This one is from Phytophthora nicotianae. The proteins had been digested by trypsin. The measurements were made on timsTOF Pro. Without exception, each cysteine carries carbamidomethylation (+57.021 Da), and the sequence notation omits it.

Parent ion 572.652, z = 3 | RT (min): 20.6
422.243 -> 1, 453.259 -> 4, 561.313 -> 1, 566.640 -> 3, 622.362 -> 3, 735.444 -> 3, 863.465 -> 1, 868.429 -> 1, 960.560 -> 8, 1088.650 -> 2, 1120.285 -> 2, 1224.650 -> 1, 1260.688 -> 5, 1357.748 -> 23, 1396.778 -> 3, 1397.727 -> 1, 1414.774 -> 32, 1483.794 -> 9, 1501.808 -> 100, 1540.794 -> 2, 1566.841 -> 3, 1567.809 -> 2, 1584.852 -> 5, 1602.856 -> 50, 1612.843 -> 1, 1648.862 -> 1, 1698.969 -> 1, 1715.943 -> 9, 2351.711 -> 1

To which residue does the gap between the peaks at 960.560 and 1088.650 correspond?
Delta = 128.090; match: lysine (K) (residue mass 128.095).

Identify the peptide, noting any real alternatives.
1) ITSGPGDKPQITVQFK (0.99)

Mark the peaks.
422.243 y3, 566.640 precursor-H2O(3+), 622.362 y5, 735.444 y6, 960.560 y8, 1088.650 y9, 1260.688 y11, 1357.748 y12, 1396.778 y13-H2O, 1414.774 y13, 1483.794 y14-H2O, 1501.808 y14, 1584.852 y15-H2O, 1602.856 y15, 1715.943 precursor

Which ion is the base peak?
The m/z 1501.808 peak is y14, meaning the last 14 residues (SGPGDKPQITVQFK), charge 1+.

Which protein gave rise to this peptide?
Heat shock protein 70 (Hsp70b, Q6SL81), residues 97 to 112; the same sequence is also encoded elsewhere (other genes: 6).

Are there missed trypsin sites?
None.